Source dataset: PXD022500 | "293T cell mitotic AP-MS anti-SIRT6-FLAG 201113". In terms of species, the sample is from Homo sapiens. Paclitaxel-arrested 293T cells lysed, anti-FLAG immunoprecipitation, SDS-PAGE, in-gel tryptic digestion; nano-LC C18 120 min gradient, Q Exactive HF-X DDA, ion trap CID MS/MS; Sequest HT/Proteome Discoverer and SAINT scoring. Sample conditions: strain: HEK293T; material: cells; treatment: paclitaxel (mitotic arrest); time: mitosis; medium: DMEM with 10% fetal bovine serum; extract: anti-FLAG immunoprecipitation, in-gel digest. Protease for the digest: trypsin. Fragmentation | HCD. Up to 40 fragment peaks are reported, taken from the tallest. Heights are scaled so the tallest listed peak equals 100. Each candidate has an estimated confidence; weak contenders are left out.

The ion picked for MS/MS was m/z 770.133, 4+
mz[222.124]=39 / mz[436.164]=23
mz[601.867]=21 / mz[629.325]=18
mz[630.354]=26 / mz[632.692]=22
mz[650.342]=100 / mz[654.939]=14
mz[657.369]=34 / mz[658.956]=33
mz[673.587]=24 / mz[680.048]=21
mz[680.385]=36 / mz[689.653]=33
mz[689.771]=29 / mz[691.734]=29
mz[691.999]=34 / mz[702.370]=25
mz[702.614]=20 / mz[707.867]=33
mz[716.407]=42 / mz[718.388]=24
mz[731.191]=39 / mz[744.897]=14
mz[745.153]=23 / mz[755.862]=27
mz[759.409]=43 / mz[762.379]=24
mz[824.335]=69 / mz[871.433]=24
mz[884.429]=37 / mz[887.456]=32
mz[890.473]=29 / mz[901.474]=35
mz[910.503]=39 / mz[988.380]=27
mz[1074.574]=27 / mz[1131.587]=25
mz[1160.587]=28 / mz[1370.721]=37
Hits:
  [+57.0215]-FC[+57.0215]ALEEKC[+57.0215]ENIQKPLSSVQENIQQK	very low
Neutral mass: 3076.503 Da
Peaks accounted for:
mz[222.124]=39 = ? / mz[436.164]=23 = b3
mz[601.867]=21 = ? / mz[629.325]=18 = ?
mz[630.354]=26 = y5 / mz[632.692]=22 = ?
mz[650.342]=100 = ? / mz[654.939]=14 = ?
mz[657.369]=34 = ? / mz[658.956]=33 = ?
mz[673.587]=24 = ? / mz[680.048]=21 = ?
mz[680.385]=36 = ? / mz[689.653]=33 = ?
mz[689.771]=29 = ? / mz[691.734]=29 = ?
mz[691.999]=34 = ? / mz[702.370]=25 = ?
mz[702.614]=20 = ? / mz[707.867]=33 = ?
mz[716.407]=42 = ? / mz[718.388]=24 = ?
mz[731.191]=39 = ? / mz[744.897]=14 = ?
mz[745.153]=23 = ? / mz[755.862]=27 = ?
mz[759.409]=43 = ? / mz[762.379]=24 = ?
mz[824.335]=69 = ? / mz[871.433]=24 = ?
mz[884.429]=37 = ? / mz[887.456]=32 = y7
mz[890.473]=29 = ? / mz[901.474]=35 = ?
mz[910.503]=39 = ? / mz[988.380]=27 = ?
mz[1074.574]=27 = ? / mz[1131.587]=25 = ?
mz[1160.587]=28 = y10 / mz[1370.721]=37 = y12